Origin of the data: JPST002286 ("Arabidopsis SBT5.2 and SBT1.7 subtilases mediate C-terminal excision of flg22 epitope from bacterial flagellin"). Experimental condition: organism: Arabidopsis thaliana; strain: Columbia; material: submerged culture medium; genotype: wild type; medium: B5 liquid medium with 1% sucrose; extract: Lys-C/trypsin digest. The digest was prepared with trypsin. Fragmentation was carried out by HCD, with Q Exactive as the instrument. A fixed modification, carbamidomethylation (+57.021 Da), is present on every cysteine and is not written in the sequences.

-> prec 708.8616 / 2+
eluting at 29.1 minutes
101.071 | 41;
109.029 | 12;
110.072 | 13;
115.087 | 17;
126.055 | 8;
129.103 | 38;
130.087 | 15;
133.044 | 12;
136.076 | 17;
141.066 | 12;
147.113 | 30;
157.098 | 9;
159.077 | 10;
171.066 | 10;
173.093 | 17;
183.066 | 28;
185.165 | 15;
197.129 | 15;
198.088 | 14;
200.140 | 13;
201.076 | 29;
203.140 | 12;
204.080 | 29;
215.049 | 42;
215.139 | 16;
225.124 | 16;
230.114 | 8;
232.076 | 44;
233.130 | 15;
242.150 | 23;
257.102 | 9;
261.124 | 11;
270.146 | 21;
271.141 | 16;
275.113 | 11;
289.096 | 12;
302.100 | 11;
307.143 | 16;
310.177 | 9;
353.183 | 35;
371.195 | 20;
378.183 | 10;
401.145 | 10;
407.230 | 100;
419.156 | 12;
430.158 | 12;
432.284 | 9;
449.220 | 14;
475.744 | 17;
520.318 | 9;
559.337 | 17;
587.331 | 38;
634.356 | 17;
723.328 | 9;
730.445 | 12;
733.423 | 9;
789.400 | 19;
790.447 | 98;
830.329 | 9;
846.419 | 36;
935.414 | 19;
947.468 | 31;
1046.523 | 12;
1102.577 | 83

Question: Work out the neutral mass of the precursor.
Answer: 1415.709 Da, where the mass equals 2 times (m/z − 1.00728).

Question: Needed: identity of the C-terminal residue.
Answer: Lysine, i.e. K.

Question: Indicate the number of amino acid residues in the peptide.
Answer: 14 amino acid residues.

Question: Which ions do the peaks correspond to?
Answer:
* 147.113 = y(1)
* 307.143 = y(2)
* 378.183 = y(3)
* 449.220 = y(4)
* 789.400 = y(8)
* 846.419 = y(9)
* 947.468 = y(10)
* 1046.523 = y(11)
* 371.195 = b(3)
* 129.103 = y(1)-H2O
* 130.087 = y(1)-NH3
* 225.124 = b(2)-H2O
* 353.183 = b(3)-H2O
* 215.139 = a(2)
* 101.071 = imm Q
* 133.044 = imm C(cam)

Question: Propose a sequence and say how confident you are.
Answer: {"ELQVTGPSGVAACK": "99%"}

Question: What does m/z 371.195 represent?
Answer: m/z 371.195 is labelled b(3), which refers to the first 3 residues (ELQ), charge 1+.

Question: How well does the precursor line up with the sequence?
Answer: The error is +0.6 ppm, given a calculated m/z of 708.8612.